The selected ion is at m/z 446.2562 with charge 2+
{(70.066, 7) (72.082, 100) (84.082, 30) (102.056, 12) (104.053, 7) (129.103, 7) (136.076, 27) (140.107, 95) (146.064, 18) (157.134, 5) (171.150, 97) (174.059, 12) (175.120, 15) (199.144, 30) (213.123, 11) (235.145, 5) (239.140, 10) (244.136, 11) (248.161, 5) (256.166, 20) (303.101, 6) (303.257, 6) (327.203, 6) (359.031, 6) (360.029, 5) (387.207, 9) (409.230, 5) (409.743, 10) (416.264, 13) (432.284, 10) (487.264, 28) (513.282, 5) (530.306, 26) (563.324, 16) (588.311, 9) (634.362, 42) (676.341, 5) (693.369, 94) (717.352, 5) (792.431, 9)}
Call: VVYNGK[Propionyl]R (good)
Molecular formula: C40H66N12O11 | Calculated monoisotopic mass: 890.4974 Da | Explained intensity: 50% | Source protein: Mapk-regulated corepressor-interacting protein 1 (MCRIP1, C9JLW8) | Residues: 9-15
Fragment annotation:
m/z 175.120: y1 +R
m/z 416.264: y3 +GK[Propionyl]
m/z 530.306: y4 +N
m/z 693.369: y5 +Y
m/z 792.431: y6 +V
m/z 199.144: b2 +VV
m/z 513.282: y4-NH3
m/z 676.341: y5-NH3
m/z 171.150: a2
m/z 72.082: V immonium
m/z 136.076: Y immonium

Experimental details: Sample source (organism): Homo sapiens. Sample details: strain: U2OS; material: cells (histone gel bands from total extract). Proteins were cut into peptides with trypsin. The peptide ions were fragmented by HCD; the mass spectrometer was Q Exactive HF.